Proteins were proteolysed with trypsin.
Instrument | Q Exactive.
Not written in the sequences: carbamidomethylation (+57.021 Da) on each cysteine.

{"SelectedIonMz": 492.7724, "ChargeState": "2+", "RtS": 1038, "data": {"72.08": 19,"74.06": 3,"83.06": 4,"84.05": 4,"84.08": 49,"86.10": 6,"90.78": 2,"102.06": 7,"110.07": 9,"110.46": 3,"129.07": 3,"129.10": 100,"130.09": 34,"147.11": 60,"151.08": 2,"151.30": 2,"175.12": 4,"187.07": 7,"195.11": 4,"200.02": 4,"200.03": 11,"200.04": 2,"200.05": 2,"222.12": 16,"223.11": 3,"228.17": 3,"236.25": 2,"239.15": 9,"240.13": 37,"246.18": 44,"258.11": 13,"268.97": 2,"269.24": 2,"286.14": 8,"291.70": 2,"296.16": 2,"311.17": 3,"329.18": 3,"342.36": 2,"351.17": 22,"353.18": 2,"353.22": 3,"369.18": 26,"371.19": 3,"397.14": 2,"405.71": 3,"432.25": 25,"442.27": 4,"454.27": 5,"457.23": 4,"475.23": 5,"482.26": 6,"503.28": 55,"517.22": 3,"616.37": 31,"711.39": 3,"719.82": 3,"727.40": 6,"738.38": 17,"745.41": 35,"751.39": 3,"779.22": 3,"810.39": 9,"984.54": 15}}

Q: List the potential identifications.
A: {"(-17.03)-QKELAGEVK": "99%"}

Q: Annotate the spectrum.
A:
m/z 72.08: imm(V)
m/z 84.05: a1
m/z 84.08: imm(K-NH3)
m/z 86.10: imm(L/I)
m/z 102.06: imm(E)
m/z 129.07: internal AG
m/z 129.10: y1-H2O
m/z 130.09: y1-NH3
m/z 147.11: y1
m/z 187.07: internal GE
m/z 222.12: b2-H2O
m/z 223.11: b2-NH3
m/z 228.17: y2-H2O
m/z 240.13: b2
m/z 246.18: y2
m/z 258.11: internal AGE
m/z 286.14: internal GEV
m/z 351.17: b3-H2O
m/z 369.18: b3
m/z 371.19: internal ELAG
m/z 432.25: y4
m/z 442.27: internal KELA
m/z 454.27: a4
m/z 482.26: b4
m/z 503.28: y5
m/z 616.37: y6
m/z 727.40: y7-H2O
m/z 745.41: y7
m/z 984.54: prec

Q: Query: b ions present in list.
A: b2, b3 and b4.

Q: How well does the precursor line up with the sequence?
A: Expected m/z 492.7717; deviation +1.5 ppm.

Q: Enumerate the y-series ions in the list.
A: y1, y2, y4, y5, y6 and y7.